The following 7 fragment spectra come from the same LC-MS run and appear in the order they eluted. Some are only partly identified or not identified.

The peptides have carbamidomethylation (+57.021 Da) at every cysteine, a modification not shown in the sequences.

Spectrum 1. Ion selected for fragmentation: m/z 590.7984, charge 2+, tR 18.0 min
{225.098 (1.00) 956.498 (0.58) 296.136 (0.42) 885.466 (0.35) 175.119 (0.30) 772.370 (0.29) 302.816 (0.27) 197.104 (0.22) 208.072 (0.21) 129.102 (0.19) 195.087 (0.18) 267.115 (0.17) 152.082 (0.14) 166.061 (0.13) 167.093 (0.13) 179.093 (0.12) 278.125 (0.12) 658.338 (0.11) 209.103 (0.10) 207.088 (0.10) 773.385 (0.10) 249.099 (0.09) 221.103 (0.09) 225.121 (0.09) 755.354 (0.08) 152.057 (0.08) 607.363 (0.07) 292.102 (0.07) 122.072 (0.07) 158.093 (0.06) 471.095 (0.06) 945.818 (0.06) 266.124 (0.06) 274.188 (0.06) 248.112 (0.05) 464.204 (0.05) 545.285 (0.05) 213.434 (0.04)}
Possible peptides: no confident match

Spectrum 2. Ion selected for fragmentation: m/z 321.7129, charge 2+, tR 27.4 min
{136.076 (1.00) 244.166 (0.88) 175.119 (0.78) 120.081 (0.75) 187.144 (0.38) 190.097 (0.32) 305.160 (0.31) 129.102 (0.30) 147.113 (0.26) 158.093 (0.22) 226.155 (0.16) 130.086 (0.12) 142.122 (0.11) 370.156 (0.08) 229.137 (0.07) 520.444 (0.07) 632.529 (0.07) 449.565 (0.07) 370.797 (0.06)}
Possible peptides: unidentified

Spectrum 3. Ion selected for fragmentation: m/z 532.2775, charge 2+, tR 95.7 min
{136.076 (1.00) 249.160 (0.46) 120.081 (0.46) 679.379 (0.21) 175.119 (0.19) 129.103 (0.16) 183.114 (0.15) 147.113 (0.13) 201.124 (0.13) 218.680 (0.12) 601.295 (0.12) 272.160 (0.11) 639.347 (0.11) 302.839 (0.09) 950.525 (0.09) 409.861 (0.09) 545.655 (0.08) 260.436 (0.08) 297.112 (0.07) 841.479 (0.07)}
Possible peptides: no reliable match

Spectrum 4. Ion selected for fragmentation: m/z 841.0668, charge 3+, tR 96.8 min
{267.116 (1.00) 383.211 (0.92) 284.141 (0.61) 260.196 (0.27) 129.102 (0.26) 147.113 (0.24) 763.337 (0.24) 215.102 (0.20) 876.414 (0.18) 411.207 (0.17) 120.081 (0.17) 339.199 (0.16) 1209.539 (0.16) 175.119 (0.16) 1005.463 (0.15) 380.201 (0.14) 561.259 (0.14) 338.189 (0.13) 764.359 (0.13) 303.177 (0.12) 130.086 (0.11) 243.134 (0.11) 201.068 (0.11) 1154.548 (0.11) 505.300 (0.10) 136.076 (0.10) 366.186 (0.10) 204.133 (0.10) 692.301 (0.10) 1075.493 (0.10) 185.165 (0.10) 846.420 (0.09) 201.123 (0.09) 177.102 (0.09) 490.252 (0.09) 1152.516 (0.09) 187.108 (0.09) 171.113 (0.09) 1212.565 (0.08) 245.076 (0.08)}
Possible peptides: unknown

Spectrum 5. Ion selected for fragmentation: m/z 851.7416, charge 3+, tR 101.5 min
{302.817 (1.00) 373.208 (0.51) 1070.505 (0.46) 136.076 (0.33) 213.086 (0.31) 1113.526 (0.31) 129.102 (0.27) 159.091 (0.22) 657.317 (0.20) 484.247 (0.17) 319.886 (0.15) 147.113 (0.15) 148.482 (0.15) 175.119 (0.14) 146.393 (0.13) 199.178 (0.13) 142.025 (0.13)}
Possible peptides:
* ERLEEVNAELEQPDVWNEPEK	probable, 90%
Chemical formula: C110H169N29O41
Matched intensity: 55%
Cleavages seen: 5 of 20
From protein: Peptide chain release factor 2 (prfB, B4F0M7)
Species: Proteus mirabilis
Matched peaks: 147.11 is y1, 373.21 is y3, 1113.53 is y9, 657.32 is b5, 1070.51 is b9, 129.10 is y1-H2O, 484.25 is y4-H2O, 213.09 is int(PD), 159.09 is Imm-W

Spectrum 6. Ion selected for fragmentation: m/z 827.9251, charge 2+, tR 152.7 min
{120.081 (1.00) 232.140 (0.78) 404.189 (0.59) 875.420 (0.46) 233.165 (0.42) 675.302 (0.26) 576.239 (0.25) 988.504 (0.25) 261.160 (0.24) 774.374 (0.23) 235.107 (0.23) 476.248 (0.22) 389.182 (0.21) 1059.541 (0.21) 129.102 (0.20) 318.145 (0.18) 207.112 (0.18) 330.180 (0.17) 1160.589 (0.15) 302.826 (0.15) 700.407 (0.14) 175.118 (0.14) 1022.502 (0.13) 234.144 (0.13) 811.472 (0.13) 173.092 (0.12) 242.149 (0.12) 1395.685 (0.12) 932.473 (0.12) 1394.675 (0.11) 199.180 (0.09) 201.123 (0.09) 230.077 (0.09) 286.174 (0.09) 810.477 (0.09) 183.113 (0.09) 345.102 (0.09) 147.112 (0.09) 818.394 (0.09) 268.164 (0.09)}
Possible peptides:
* SFIFDQIAVTQNGSK	possible, 60%
Matched peaks: 147.11 is y1, 234.14 is y2, 1160.59 is y11, 235.11 is b2, 129.10 is y1-H2O, 330.18 is b3-H2O, 207.11 is a2, 120.08 is Imm-F

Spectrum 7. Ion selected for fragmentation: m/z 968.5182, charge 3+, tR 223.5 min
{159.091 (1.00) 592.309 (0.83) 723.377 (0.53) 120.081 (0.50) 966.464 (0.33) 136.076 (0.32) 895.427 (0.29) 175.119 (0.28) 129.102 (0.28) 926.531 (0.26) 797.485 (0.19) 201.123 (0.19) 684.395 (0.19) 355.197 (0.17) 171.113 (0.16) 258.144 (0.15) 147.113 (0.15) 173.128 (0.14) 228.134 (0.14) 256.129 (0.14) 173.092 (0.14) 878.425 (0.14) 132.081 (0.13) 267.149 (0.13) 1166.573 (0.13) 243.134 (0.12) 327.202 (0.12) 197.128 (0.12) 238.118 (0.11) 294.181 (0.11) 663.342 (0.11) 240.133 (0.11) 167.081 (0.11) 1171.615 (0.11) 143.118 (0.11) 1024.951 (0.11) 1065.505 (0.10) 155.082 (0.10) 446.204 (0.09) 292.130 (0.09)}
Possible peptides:
* RTAELLLEMNLGATAIGTGLNTAPGYQK	probable, 90%
Chemical formula: C126H211N35O41S
Matched intensity: 33%
Cleavages seen: 8 of 27
From protein: Aspartate ammonia-lyase (aspA, B4EXE5)
Species: Proteus mirabilis
Matched peaks: 147.11 is y1, 592.31 is y5, 663.34 is y6, 878.43 is y8, 684.40 is b6, 797.49 is b7, 926.53 is b8, 1171.62 is b10, 129.10 is y1-H2O, 258.14 is y2-NH3, 446.20 is int(PGYQ), 136.08 is Imm-Y

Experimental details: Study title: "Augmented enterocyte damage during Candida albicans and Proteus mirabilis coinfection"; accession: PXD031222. The study's record names Candida albicans and Proteus mirabilis HI4320. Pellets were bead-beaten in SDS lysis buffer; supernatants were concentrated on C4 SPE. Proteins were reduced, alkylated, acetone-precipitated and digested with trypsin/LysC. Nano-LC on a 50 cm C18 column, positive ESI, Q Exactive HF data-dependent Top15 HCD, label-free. The digestion used trypsin. Spectrometer: Q Exactive HF.